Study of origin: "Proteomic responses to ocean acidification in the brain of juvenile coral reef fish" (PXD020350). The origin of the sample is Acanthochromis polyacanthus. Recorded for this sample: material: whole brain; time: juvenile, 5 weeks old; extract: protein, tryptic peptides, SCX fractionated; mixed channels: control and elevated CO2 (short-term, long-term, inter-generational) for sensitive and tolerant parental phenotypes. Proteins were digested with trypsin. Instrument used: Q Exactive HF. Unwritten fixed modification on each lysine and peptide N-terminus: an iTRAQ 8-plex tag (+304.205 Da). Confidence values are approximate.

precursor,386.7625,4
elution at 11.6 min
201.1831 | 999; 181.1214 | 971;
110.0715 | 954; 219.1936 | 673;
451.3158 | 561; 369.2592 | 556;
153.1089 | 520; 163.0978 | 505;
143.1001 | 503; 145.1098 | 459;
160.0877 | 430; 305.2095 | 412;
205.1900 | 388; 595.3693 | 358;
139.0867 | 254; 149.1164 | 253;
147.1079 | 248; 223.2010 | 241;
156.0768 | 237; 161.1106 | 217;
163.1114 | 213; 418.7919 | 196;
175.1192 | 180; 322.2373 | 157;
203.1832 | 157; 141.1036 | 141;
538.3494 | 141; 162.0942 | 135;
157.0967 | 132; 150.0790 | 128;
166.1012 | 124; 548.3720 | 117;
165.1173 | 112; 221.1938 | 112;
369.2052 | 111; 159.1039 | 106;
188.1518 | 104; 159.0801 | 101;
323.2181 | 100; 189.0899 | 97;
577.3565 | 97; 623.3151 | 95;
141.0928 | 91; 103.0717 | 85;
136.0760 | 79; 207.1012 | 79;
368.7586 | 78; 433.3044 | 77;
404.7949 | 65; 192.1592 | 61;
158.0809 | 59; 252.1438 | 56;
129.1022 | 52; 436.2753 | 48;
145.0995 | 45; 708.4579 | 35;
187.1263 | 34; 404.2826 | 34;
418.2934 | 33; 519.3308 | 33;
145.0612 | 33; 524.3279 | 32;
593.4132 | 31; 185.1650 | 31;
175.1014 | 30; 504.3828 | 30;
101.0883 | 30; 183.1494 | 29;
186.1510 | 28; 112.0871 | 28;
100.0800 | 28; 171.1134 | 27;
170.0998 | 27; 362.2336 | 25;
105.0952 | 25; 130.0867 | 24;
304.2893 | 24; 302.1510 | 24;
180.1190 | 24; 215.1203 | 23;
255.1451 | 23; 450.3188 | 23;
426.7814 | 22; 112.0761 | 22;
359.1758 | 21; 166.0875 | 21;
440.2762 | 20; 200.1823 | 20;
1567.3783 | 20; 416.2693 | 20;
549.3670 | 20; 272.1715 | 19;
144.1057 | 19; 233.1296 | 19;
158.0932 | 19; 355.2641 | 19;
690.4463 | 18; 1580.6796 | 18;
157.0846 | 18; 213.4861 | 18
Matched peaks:
175.1192 y1
524.3279 y4
595.3693 y5
708.4579 y6
369.2592 b1^2+
418.7919 b2^2+
158.0932 y1-17
110.0715 imm(H)
112.0871 imm(R-17)
Candidates:
1. KVLAVIHR (0.98)
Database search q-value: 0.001 | Source protein: Protein unc-45 homolog B (A0A3Q1FLU3) | Protein's organism: Acanthochromis polyacanthus | Observed mass: 1543.021 Da